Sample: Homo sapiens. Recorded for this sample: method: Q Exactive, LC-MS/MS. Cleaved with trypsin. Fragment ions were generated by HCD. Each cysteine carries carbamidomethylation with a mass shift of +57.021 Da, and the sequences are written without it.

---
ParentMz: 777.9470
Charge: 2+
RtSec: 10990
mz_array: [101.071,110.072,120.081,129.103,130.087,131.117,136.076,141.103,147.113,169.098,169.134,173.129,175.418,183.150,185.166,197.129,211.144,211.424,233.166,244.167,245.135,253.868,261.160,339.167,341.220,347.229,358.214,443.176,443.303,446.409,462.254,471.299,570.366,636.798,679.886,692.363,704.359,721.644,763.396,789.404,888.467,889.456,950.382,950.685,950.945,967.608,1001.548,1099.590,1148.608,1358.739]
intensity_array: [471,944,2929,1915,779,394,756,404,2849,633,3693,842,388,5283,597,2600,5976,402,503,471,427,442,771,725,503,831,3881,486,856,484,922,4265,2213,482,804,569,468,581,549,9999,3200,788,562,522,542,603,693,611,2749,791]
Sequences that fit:
#1 PVPIFLVPTEN(deam)SIK: 99%
Mods: deamidation on N11
Formula: C74H119N15O21
Precursor error: +5.8 ppm
Matched intensity: 78%
Bond coverage: 8 of 13
Protein: E3 ubiquitin-protein ligase DTX3L (DTX3L, Q8TDB6)
Location: 81-94
Species: Homo sapiens
Observed mass: 1553.879 Da
Residues whose order the peaks leave open: P1-V2, P3-I4, P8-E10, S12-I13
Identified fragments:
120.081,immonium F
129.103,y1-H2O
130.087,y1-NH3
147.113,y1
169.134,a2
183.150,internal PI-CO
197.129,b2
211.144,internal PI
233.166,internal IF-CO
261.160,internal IF
347.229,y3
358.214,internal PIF
443.176,internal PTEN(deam)
462.254,y4
471.299,internal PIFL
570.366,internal PIFLV
679.886,y12++
789.404,y7
888.467,y8
1001.548,y9
1148.608,y10
1358.739,y12